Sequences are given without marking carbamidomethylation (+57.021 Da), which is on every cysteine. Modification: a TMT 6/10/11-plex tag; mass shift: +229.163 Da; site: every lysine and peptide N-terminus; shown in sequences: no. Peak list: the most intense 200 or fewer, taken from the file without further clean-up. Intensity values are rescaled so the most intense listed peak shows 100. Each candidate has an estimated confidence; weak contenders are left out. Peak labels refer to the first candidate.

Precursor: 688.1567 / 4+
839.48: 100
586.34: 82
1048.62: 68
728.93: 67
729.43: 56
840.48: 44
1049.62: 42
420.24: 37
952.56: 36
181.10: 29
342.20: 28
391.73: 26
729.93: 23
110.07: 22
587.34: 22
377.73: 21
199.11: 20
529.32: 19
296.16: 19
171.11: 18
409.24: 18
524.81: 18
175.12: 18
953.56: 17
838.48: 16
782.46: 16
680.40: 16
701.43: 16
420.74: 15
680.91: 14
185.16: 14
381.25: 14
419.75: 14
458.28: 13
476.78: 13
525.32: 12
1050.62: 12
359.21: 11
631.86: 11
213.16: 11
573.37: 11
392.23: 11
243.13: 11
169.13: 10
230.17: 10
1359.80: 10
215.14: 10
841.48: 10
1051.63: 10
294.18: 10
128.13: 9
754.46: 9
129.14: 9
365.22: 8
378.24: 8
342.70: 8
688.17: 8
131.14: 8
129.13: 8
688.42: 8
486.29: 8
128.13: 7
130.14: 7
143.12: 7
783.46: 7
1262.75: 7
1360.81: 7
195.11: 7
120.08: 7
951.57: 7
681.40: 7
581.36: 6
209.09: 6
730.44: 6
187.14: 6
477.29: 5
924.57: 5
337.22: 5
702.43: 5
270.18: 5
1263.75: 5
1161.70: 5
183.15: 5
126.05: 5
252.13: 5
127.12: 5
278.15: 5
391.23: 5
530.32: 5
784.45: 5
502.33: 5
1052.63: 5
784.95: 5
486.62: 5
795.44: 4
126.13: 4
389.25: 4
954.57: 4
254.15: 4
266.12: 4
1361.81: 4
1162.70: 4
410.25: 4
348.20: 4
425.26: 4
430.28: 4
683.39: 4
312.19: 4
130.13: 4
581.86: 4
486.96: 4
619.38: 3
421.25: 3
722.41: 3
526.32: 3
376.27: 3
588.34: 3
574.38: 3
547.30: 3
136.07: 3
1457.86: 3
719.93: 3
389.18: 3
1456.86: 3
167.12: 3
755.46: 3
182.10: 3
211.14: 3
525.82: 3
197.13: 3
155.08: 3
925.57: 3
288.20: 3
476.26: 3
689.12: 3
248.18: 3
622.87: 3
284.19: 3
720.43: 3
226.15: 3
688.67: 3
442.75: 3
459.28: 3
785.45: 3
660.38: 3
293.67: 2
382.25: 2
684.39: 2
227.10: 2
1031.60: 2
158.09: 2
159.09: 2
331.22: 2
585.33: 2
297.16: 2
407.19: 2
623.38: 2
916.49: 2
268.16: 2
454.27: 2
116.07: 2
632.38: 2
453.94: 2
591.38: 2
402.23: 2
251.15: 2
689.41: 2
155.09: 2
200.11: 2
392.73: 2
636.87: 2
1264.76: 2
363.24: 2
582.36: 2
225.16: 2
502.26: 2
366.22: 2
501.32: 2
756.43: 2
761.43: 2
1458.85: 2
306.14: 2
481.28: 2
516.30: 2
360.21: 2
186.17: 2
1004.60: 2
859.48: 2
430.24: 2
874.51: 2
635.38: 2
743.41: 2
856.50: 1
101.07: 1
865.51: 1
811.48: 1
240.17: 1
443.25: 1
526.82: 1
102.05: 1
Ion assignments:
175.12  y1 +R
288.20  y2 +L
389.25  y3 +T
502.33  y4 +L
573.37  y5 +A
701.43  y6 +Q
838.48  y7 +H
419.75  y7^2+
951.57  y8 +L
1048.62  y9 +P
524.81  y9^2+
1161.70  y10 +L
581.36  y10^2+
1262.75  y11 +T
1359.80  y12 +P
680.40  y12^2+
453.94  y12^3+
1456.86  y13 +P
728.93  y13^2+
486.29  y13^3+
359.21  b1 +E
458.28  b2 +V
529.32  b3 +A
586.34  b4 +G
683.39  b5 +P
782.46  b6 +V
839.48  b7 +G
952.56  b8 +L
158.09  y1-17
1031.60  y9-17
516.30  y9-17^2+
622.87  y11-18^2+
719.93  y13-18^2+
784.45  y14-18^2+
331.22  a1
430.28  a2
501.32  a3
754.46  a6
811.48  a7
924.57  a8
143.12  internal VA-28
155.08  internal GP
167.12  internal PP-28
169.13  internal PV-28
171.11  internal VA
181.10  internal PT-18
183.15  internal LP-28
185.16  internal LV-28
187.14  internal TL-28
195.11  internal PP
197.13  internal PV
199.11  internal PT
209.09  internal EP-18
211.14  internal LP
213.16  internal LV
215.14  internal TL
227.10  internal EP
243.13  internal LE
251.15  internal LH
254.15  internal GPV
266.12  internal HQ
270.18  internal VGL
278.15  internal PPT-18
294.18  internal PTL-18
296.16  internal PPT
312.19  internal PTL
342.20  internal VLE
348.20  internal PLH
409.24  internal PPTL
476.26  internal PLHQ
547.30  internal PLHQA
619.38  internal PPTLPL
660.38  internal PLHQAL
101.07  imm Q
102.05  imm E
110.07  imm H
230.17  whole tag
126.13  tag reporter
127.12  tag reporter
128.13  tag reporter
128.13  tag reporter
129.13  tag reporter
129.14  tag reporter
130.13  tag reporter
130.14  tag reporter
131.14  tag reporter
182.10  internal PT-18 isotope
186.17  internal LV-28 isotope
200.11  internal PT isotope
297.16  internal PPT isotope
360.21  b1 isotope
410.25  internal PPTL isotope
454.27  y12^3+ isotope
459.28  b2 isotope
486.62  y13^3+ isotope
486.96  y13^3+ 2nd isotope
525.32  y9^2+ isotope
525.82  y9^2+ 2nd isotope
526.32  y9^2+ 3rd isotope
530.32  b3 isotope
581.86  y10^2+ isotope
582.36  y10^2+ 2nd isotope
587.34  b4 isotope
588.34  b4 2nd isotope
623.38  y11-18^2+ isotope
680.91  y12^2+ isotope
681.40  y12^2+ 2nd isotope
684.39  b5 isotope
702.43  y6 isotope
720.43  y13-18^2+ isotope
729.43  y13^2+ isotope
729.93  y13^2+ 2nd isotope
730.44  y13^2+ 3rd isotope
755.46  a6 isotope
783.46  b6 isotope
784.95  y14-18^2+ isotope
785.45  y14-18^2+ 2nd isotope
840.48  b7 isotope
841.48  b7 2nd isotope
925.57  a8 isotope
953.56  b8 isotope
954.57  b8 2nd isotope
1049.62  y9 isotope
1050.62  y9 2nd isotope
1051.63  y9 3rd isotope
1162.70  y10 isotope
1263.75  y11 isotope
1264.76  y11 2nd isotope
1360.81  y12 isotope
1361.81  y12 2nd isotope
1457.86  y13 isotope
1458.85  y13 2nd isotope
Assignment: EVAGPVGLVLEPPTLPLHQALTLR
Certainty: very high, 99%
Calculated mass: 2748.6105 Da
Explained intensity: 81%
Neutral mass: 2748.598 Da
Residues whose order the peaks leave open: V9-E11

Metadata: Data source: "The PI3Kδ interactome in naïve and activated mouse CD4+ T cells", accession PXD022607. The biological source of the sample is Mus musculus. The sample: material: CD4+ T cell blasts; extract: streptavidin affinity purification; mixed: p110δ-AviTag vs control pull-down, unstimulated vs TCR-stimulated. For digestion, trypsin was used. Acquired on Q Exactive Plus with HCD.